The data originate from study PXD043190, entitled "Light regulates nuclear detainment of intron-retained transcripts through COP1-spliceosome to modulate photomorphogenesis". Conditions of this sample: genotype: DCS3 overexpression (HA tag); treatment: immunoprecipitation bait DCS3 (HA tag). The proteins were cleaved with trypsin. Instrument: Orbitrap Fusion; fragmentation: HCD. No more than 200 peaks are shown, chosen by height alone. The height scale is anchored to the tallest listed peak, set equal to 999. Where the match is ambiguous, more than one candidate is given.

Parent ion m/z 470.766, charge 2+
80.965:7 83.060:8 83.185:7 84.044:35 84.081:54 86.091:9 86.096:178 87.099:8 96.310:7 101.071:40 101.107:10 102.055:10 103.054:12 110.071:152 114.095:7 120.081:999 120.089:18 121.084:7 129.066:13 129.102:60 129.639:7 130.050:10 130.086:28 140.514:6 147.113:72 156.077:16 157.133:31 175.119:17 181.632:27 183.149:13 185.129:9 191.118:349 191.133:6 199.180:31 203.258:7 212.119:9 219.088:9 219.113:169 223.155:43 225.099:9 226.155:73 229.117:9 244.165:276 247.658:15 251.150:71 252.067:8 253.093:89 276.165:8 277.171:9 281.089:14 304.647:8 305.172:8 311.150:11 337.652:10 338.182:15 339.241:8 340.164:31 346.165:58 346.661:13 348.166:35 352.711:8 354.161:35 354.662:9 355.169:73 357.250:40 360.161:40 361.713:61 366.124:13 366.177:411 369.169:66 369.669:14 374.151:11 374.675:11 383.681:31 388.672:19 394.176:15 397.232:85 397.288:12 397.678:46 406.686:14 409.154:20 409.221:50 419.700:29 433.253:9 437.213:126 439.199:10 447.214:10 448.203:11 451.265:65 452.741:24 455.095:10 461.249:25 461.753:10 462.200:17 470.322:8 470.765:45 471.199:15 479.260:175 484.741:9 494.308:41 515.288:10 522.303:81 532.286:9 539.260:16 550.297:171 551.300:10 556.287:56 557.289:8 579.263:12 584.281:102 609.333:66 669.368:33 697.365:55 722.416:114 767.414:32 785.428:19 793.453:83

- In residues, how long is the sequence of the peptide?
  8 amino acid residues.

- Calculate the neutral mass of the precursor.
  939.517 Da, from (m/z − 1.00728) × 2.

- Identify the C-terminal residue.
  Lysine, symbol K.

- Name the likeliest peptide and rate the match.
  FALDHIPK [near certain]

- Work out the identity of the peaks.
  84.081: immonium K-NH3; 86.096: immonium L/I; 87.099: immonium L/I isotope; 101.107: immonium K; 110.071: immonium H; 120.081: immonium F; 121.084: immonium F isotope; 129.102: y1-H2O; 130.086: y1-NH3; 147.113: y1; 157.133: int AL-CO; 185.129: int AL; 191.118: a2; 219.113: b2; 223.155: int HI-CO; 225.099: int DH-CO; 226.155: y2-H2O; 229.117: int LD; 244.165: y2; 247.658: y4^2+; 251.150: int HI; 253.093: int DH; 305.172: y5^2+; 339.241: y3-H2O; 352.711: y6-H2O^2+; 357.250: y3; 361.713: y6^2+; 366.177: int LDH; 397.232: y7^2+; 437.213: int ALDH; 470.765: prec^2+; 479.260: int LDHI; 494.308: y4; 556.287: a5; 557.289: a5 isotope; 584.281: b5; 609.333: y5; 669.368: a6; 697.365: b6; 722.416: y6; 793.453: y7

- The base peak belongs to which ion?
  The ion immonium F accounts for m/z 120.081: the immonium ion of phenylalanine.

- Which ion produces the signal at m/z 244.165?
  Ion y2 is the peak at m/z 244.165: the last 2 residues (PK), charge 1+.

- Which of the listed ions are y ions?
  y1, y2, y3, y4, y5, y6 and y7.

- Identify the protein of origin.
  Cell cycle control crn (Crooked neck) protein-like (Q8GTX9), residues 288 to 295 (other genes whose proteins hold it: 6).